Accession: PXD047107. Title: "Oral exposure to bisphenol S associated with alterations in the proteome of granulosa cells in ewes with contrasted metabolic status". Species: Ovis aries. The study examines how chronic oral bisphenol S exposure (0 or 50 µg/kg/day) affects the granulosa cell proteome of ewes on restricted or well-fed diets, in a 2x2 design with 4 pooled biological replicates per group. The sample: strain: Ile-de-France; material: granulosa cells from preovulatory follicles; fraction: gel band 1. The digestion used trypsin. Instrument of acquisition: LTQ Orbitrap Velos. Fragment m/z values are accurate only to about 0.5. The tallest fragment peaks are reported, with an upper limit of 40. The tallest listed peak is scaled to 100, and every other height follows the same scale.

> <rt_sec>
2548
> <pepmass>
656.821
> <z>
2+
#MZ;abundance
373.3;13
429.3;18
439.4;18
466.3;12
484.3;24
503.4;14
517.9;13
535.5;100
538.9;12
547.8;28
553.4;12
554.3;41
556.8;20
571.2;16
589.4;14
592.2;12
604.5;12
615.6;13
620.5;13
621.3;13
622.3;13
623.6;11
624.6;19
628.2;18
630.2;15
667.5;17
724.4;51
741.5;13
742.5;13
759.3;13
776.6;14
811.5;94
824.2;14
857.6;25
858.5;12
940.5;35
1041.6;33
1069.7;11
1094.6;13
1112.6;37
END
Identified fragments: y7 at 811.5; y6 at 724.4; y4 at 554.3; y10 at 1112.6; y8 at 940.5; y9 at 1041.6; b5-H2O at 484.3; y10^2+ at 556.8; y3 at 439.4; y5 at 667.5; b6 at 589.4; b8 at 759.3; y10-H2O at 1094.6; b8-H2O at 741.5; b4 at 373.3
Likeliest peptide: SLATESGLDTYR, 99%
Calculated mass: 1311.6307 Da
Share of listed intensity explained: 49%
Backbone bonds with an ion: 8 of 11
Source protein: N-acetyl-alpha-glucosaminidase (NAGLU, A0AC11CHM5)
Taxon: Ovis aries
Measured neutral mass: 1311.627 Da